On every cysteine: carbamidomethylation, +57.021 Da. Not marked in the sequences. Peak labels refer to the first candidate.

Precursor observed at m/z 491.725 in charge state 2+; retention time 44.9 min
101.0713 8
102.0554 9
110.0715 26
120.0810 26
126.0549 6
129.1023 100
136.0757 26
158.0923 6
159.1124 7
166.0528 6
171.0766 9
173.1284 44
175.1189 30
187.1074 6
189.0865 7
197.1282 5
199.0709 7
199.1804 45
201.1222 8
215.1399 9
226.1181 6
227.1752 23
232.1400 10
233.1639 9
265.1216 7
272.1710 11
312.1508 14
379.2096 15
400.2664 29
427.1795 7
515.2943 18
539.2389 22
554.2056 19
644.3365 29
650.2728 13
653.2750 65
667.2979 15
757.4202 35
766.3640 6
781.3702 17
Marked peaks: y1 +R = 175.1189, y2 +G = 232.1400, y3 +F = 379.2096, y4 +C = 539.2389, y5 +Q = 667.2979, y6 +V = 766.3640, y1-NH3 = 158.0923, y5-NH3 = 650.2728, b2-H2O = 199.0709, b4-NH3 = 427.1795, a1 = 102.0554, a2 = 189.0865, imm. Q = 101.0713, imm. F = 120.0810
Best hit: ESVQCFGR
Reliability: secure, 99%
Next best: none found
Modified residues: only the fixed ones
Chemical formula: C40H63N13O14S
Calculated mass: 981.4338 Da
Intensity explained: 24%
Neutral mass: 981.435 Da

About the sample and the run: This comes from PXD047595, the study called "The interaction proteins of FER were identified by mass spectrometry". The specimen is from Arabidopsis thaliana. Digestion of the proteins employed trypsin. Fragmentation: HCD; instrument: Q Exactive Plus.